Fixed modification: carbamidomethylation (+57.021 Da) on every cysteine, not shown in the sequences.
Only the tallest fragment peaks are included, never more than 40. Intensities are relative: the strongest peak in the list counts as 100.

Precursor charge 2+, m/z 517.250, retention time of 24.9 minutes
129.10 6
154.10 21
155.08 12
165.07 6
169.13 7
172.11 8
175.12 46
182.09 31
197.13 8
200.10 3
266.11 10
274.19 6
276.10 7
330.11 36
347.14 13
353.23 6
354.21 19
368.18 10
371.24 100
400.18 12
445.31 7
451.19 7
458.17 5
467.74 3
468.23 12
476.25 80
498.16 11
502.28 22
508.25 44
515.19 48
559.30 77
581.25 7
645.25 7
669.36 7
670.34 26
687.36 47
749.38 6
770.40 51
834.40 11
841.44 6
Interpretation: QAM[Oxidation]QGMPVR
Confidence in the match: 0.99
Modifications: oxidation on M3
Calculated monoisotopic mass: 1032.4845 Da
Protein match: Metastasis-associated protein MTA3 (MTA3, Q9BTC8)
Location: 445-453
Measured neutral mass: 1032.485 Da
Stretches of unproven order: Q1-A2
Peak labels:
mz,ion
371.24,y(3)
559.30,y(5)
770.40,y(7)-CH4SO
515.19,b(5)-NH3
687.36,y(6)
175.12,y(1)
508.25,parent-H2O^2
330.11,b(3)-NH3
182.09,b(2)-H2O
670.34,y(6)-NH3
502.28,y(4)
354.21,y(3)-NH3
347.14,b(3)
834.40,y(7)
172.11,a(2)
197.13,internal PV
645.25,b(6)-H2O
276.10,internal M[Oxidation]Q
169.13,internal PV-CO
353.23,y(3)-H2O
841.44,y(8)-CH4SO
274.19,y(2)
458.17,b(4)-NH3
200.10,b(2)

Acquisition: The sample under study is from Homo sapiens. The peptides come from proteins digested with trypsin. The fragments were produced by HCD.